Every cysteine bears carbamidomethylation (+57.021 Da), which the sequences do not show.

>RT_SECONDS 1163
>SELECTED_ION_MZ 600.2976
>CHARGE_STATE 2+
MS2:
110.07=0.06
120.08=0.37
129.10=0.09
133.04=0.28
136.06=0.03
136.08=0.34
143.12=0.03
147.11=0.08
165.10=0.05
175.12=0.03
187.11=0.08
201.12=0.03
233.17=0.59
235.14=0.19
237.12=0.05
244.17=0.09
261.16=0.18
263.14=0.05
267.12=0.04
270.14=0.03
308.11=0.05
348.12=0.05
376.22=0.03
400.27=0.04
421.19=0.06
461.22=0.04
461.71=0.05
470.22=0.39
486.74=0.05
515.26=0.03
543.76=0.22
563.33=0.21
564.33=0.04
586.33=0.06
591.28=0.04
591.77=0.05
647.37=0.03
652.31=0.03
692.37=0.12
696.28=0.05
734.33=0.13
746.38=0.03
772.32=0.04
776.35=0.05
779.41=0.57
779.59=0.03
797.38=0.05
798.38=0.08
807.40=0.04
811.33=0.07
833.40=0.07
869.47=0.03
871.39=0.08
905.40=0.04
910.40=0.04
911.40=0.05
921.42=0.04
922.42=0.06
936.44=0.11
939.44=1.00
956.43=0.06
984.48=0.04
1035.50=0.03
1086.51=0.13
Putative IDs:
1) LFCSEYRPK: confident
Modified residues: only the fixed ones
Elemental formula: C54H82N14O15S
Calculated mass: 1198.5805 Da
Precursor mass error: +0.1 ppm
Observed mass: 1198.581 Da
Termini: one end was not made by the enzyme
Stretches of unproven order: none
What each peak is: y7 (939.44), a2 (233.17), y6 (779.41), y7^2+ (470.22), Imm-F (120.08), Imm-Y (136.08), Imm-C(cam) (133.04), y8^2+ (543.76), y4 (563.33), b2 (261.16), y8 (1086.51), y5 (692.37), y1-18 (129.10), y2 (244.17), y1 (147.11), b3 (421.19), y7-17 (922.42), b7 (956.43), y7-17^2+ (461.71), FC internal (308.11), y3 (400.27), y7-18 (921.42), y7-18^2+ (461.22)

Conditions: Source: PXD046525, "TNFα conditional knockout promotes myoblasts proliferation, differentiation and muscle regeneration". Source organism: Mus musculus. Recorded for this sample: material: primary myoblasts; genotype: floxed control (Tnf flox); time: 2 days differentiation; extract: cytoplasmic protein fraction. Proteolytic enzyme: trypsin. Setup: Orbitrap Exploris 480, HCD.